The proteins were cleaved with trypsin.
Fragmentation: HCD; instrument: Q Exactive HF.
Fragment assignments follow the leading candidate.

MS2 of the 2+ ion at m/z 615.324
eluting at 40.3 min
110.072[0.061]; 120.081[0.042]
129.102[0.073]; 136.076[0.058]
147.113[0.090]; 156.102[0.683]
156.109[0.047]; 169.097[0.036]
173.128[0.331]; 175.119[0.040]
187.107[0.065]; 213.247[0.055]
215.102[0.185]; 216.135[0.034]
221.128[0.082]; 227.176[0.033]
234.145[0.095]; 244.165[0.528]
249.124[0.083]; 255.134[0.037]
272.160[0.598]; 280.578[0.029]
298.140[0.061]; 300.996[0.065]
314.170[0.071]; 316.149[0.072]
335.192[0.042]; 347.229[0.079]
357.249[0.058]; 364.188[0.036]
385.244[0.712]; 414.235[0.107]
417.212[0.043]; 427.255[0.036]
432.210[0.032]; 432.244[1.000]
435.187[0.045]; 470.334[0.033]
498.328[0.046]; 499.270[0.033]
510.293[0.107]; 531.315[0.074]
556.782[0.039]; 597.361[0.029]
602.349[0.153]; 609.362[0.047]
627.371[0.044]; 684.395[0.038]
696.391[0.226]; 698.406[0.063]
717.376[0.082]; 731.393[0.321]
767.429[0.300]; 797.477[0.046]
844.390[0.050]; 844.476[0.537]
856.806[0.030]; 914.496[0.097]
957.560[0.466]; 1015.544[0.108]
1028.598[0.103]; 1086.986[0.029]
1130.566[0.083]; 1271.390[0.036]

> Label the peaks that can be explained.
{"147.113": "y1 +K", "347.229": "y2 +K(lac)", "510.293": "y3 +Y", "609.362": "y4 +V", "696.391": "y5 +S", "767.429": "y6 +A", "914.496": "y7 +F", "1015.544": "y8 +T", "1130.566": "y9 +D", "215.102": "b2 +VD", "316.149": "b3 +T", "129.102": "y1-H2O", "499.270": "y8-H2O 2+", "556.782": "y9-H2O 2+", "298.140": "b3-H2O", "187.107": "a2", "120.081": "imm(F)", "136.076": "imm(Y)"}

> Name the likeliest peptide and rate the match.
{"VDTFASVYK(lac)K": "good"}

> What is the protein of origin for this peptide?
40S ribosomal protein S7 (LOC113207959, A0A6J1SMH6, Frankliniella occidentalis), residues 169 to 178; the same sequence is also encoded elsewhere (other genes: 1).

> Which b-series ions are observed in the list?
b2 and b3.